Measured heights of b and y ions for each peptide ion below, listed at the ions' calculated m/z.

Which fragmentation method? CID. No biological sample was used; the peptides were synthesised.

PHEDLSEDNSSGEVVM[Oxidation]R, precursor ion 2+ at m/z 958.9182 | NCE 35
322.15(7%) = y(2)
364.16(20%) = b(3)
421.22(17%) = y(3)
462.19(3%) = b(8)++
479.19(47%) = b(4)
520.29(21%) = y(4)
592.27(57%) = b(5)
649.33(11%) = y(5)
663.29(17%) = y(12)++
679.30(28%) = b(6)
699.28(3%) = b(13)++
706.36(23%) = y(6)
719.83(3%) = y(13)++
748.81(3%) = b(14)++
793.39(29%) = y(7)
808.35(47%) = b(7)
841.86(4%) = y(15)++
871.86(3%) = b(16)++
880.42(40%) = y(8)
910.39(84%) = y(16)++
923.37(100%) = b(8)
994.46(96%) = y(9)
1037.42(27%) = b(9)
1109.49(65%) = y(10)
1124.45(20%) = b(10)
1211.48(13%) = b(11)
1238.53(47%) = y(11)
1268.50(8%) = b(12)
1325.56(93%) = y(12)
1397.55(39%) = b(13)
1438.65(53%) = y(13)
1496.61(25%) = b(14)
1553.67(33%) = y(14)
1595.68(19%) = b(15)
1682.72(47%) = y(15)
1742.72(12%) = b(16)

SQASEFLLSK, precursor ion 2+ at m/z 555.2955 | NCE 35
216.10(31%) = b(2)
234.14(8%) = y(2)
287.14(12%) = b(3)
347.23(9%) = y(3)
374.17(2%) = b(4)
460.31(5%) = y(4)
503.21(5%) = b(5)
511.78(3%) = y(9)++
607.38(10%) = y(5)
650.28(2%) = b(6)
736.42(9%) = y(6)
763.36(5%) = b(7)
823.46(36%) = y(7)
876.45(12%) = b(8)
894.49(100%) = y(8)
963.48(2%) = b(9)

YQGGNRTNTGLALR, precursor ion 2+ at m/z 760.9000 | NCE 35
288.20(8%) = y(2)
292.13(19%) = b(2)
349.15(3%) = b(3)
359.24(17%) = y(3)
472.32(8%) = y(4)
501.30(8%) = y(9)++
520.22(6%) = b(5)
525.24(3%) = b(10)++
529.35(33%) = y(5)
558.32(11%) = y(10)++
581.78(6%) = b(11)++
586.83(11%) = y(11)++
615.34(22%) = y(12)++
617.30(17%) = b(12)++
630.39(25%) = y(6)
673.84(6%) = b(13)++
676.32(36%) = b(6)
679.37(17%) = y(13)++
744.44(72%) = y(7)
777.36(11%) = b(7)
845.48(89%) = y(8)
891.41(17%) = b(8)
992.45(11%) = b(9)
1049.48(17%) = b(10)
1162.56(44%) = b(11)
1233.60(44%) = b(12)
1346.68(100%) = b(13)

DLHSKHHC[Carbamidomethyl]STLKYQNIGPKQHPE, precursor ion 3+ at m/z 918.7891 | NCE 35
366.18(11%) = b(3)
368.19(1%) = y(6)++
382.17(6%) = y(3)
453.21(8%) = b(4)
510.23(5%) = y(4)
551.75(2%) = b(9)++
581.30(14%) = b(5)
602.27(2%) = b(10)++
655.83(8%) = y(11)++
658.81(17%) = b(11)++
718.36(5%) = b(6)
719.88(16%) = y(12)++
722.86(15%) = b(12)++
735.38(15%) = y(6)
776.42(6%) = y(13)++
792.40(43%) = y(7)
804.39(17%) = b(13)++
826.94(13%) = y(14)++
855.42(16%) = b(7)
868.42(13%) = b(14)++
870.46(27%) = y(15)++
905.48(13%) = y(8)
925.44(5%) = b(15)++
981.98(59%) = b(16)++
1010.49(25%) = b(17)++
1015.45(5%) = b(8)
1019.53(43%) = y(9)
1059.02(1%) = b(18)++
1087.53(58%) = y(18)++
1102.48(4%) = b(9)
1123.07(13%) = b(19)++
1147.59(5%) = y(10)
1151.58(10%) = y(19)++
1187.10(11%) = b(20)++
1203.53(3%) = b(10)
1255.63(100%) = b(21)++
1304.15(2%) = b(22)++
1310.65(18%) = y(11)
1316.62(6%) = b(11)
1320.17(3%) = y(22)++
1438.74(3%) = y(12)
1444.71(3%) = b(12)
1551.83(1%) = y(13)
1849.88(1%) = b(15)

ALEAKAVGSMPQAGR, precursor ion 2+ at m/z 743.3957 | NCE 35
314.17(5%) = b(3)
385.21(14%) = b(4)
402.20(2%) = y(8)++
414.23(2%) = b(9)++
479.75(2%) = b(10)++
513.30(12%) = b(5)
528.29(42%) = y(5)
551.30(28%) = y(11)++
584.34(28%) = b(6)
586.81(26%) = y(12)++
651.34(12%) = y(13)++
656.34(5%) = b(14)++
659.33(14%) = y(6)
683.41(42%) = b(7)
707.88(12%) = y(14)++
803.38(100%) = y(8)
827.46(7%) = b(9)
902.45(53%) = y(9)
958.50(19%) = b(10)
973.49(81%) = y(10)
1101.58(9%) = y(11)
1172.62(5%) = y(12)
1183.61(2%) = b(12)
1254.65(5%) = b(13)
1311.67(5%) = b(14)

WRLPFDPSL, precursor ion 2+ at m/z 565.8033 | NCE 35
219.13(5%) = y(2)
316.19(64%) = y(3)
343.19(14%) = b(2)
408.21(1%) = b(6)++
431.21(11%) = y(4)
456.27(19%) = b(3)
500.26(54%) = b(8)++
675.33(15%) = y(6)
700.39(13%) = b(5)
788.42(17%) = y(7)
815.42(100%) = b(6)
912.47(3%) = b(7)
999.50(7%) = b(8)

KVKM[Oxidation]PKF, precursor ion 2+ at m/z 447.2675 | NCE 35
166.09(5%) = y(1)
228.17(11%) = b(2)
356.27(66%) = b(3)
364.73(100%) = b(6)++
383.22(5%) = y(6)++
391.23(23%) = y(3)
503.30(7%) = b(4)
538.27(9%) = y(4)
600.35(16%) = b(5)
666.36(34%) = y(5)
728.45(7%) = b(6)
765.43(39%) = y(6)

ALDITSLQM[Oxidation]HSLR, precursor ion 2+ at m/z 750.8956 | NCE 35
288.20(7%) = y(2)
300.16(31%) = b(3)
375.24(22%) = y(3)
413.24(6%) = b(4)
450.74(2%) = y(7)++
494.26(10%) = y(8)++
512.29(40%) = y(4)
514.29(14%) = b(5)
544.78(25%) = y(9)++
601.32(67%) = b(6)
659.33(100%) = y(5)
714.40(12%) = b(7)
715.38(16%) = y(12)++
787.39(59%) = y(6)
842.46(5%) = b(8)
900.47(30%) = y(7)
987.50(70%) = y(8)
989.50(18%) = b(9)
1088.55(69%) = y(9)
1126.56(16%) = b(10)
1201.64(3%) = y(10)
1213.59(8%) = b(11)
1316.66(6%) = y(11)
1326.67(8%) = b(12)

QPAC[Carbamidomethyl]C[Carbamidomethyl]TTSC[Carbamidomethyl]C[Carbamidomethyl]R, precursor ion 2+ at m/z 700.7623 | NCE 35
226.12(2%) = b(2)
297.16(5%) = b(3)
335.15(15%) = y(2)
457.19(10%) = b(4)
472.67(2%) = y(7)++
495.18(39%) = y(3)
552.69(57%) = y(8)++
582.21(56%) = y(4)
588.21(27%) = y(9)++
636.73(5%) = y(10)++
683.26(100%) = y(5)
718.26(5%) = b(6)
784.31(72%) = y(6)
819.31(2%) = b(7)
906.34(3%) = b(8)
944.34(31%) = y(7)
1066.38(1%) = b(9)
1104.37(4%) = y(8)
1175.41(3%) = y(9)
1226.41(2%) = b(10)

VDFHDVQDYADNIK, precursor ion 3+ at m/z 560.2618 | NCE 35
215.10(11%) = b(2)
245.14(4%) = y(4)++
260.20(9%) = y(2)
280.66(2%) = y(5)++
307.63(3%) = b(5)++
357.17(18%) = b(6)++
362.17(28%) = b(3)
374.24(23%) = y(3)
419.70(12%) = y(7)++
421.20(48%) = b(7)++
478.71(85%) = b(8)++
483.73(21%) = y(8)++
489.27(63%) = y(4)
499.23(8%) = b(4)
533.26(13%) = y(9)++
590.78(1%) = y(10)++
595.76(16%) = b(10)++
614.26(16%) = b(5)
653.27(6%) = b(11)++
659.31(9%) = y(11)++
710.29(15%) = b(12)++
713.33(42%) = b(6)
723.37(70%) = y(6)
732.84(100%) = y(12)++
766.84(7%) = b(13)++
790.35(32%) = y(13)++
838.39(90%) = y(7)
841.38(20%) = b(7)
956.41(31%) = b(8)
966.45(4%) = y(8)

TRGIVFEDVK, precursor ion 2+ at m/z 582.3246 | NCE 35
246.18(29%) = y(2)
258.16(2%) = b(2)
361.21(4%) = y(3)
402.22(2%) = b(7)++
428.26(3%) = b(4)
459.74(3%) = b(8)++
490.25(3%) = y(4)
527.33(8%) = b(5)
531.80(2%) = y(9)++
637.32(4%) = y(5)
674.40(5%) = b(6)
736.39(3%) = y(6)
803.44(10%) = b(7)
849.47(1%) = y(7)
906.49(5%) = y(8)
918.47(100%) = b(8)
1017.54(21%) = b(9)

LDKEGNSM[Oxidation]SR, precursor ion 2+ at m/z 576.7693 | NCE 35
175.12(5%) = y(1)
229.12(2%) = b(2)
262.15(2%) = y(2)
272.14(5%) = b(5)++
329.16(5%) = b(6)++
357.21(8%) = b(3)
372.68(2%) = b(7)++
398.67(7%) = y(7)++
409.19(3%) = y(3)
446.20(5%) = b(8)++
462.71(100%) = y(8)++
486.26(25%) = b(4)
489.71(7%) = b(9)++
496.22(13%) = y(4)
520.23(28%) = y(9)++
543.28(7%) = b(5)
610.26(8%) = y(5)
657.32(7%) = b(6)
667.28(44%) = y(6)
796.33(44%) = y(7)
891.39(2%) = b(8)
924.42(5%) = y(8)
978.42(3%) = b(9)

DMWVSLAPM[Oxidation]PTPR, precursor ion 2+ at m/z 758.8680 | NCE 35
272.17(2%) = y(2)
433.15(12%) = b(3)
470.27(10%) = y(4)
532.22(9%) = b(4)
617.31(1%) = y(5)
619.25(6%) = b(5)
635.83(8%) = y(11)++
714.36(100%) = y(6)
732.34(13%) = b(6)
785.40(55%) = y(7)
803.38(49%) = b(7)
898.48(7%) = y(8)
985.51(26%) = y(9)
1047.46(8%) = b(9)
1084.58(5%) = y(10)
1245.56(5%) = b(11)

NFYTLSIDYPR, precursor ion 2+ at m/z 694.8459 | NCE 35
262.12(19%) = b(2)
272.17(23%) = y(2)
425.18(39%) = b(3)
435.24(42%) = y(3)
482.76(1%) = y(8)++
526.23(18%) = b(4)
550.26(51%) = y(4)
564.29(9%) = y(9)++
637.82(3%) = y(10)++
639.31(21%) = b(5)
663.35(40%) = y(5)
726.35(11%) = b(6)
750.38(100%) = y(6)
839.43(6%) = b(7)
863.46(41%) = y(7)
954.46(23%) = b(8)
964.51(70%) = y(8)
1117.52(12%) = b(9)
1127.57(72%) = y(9)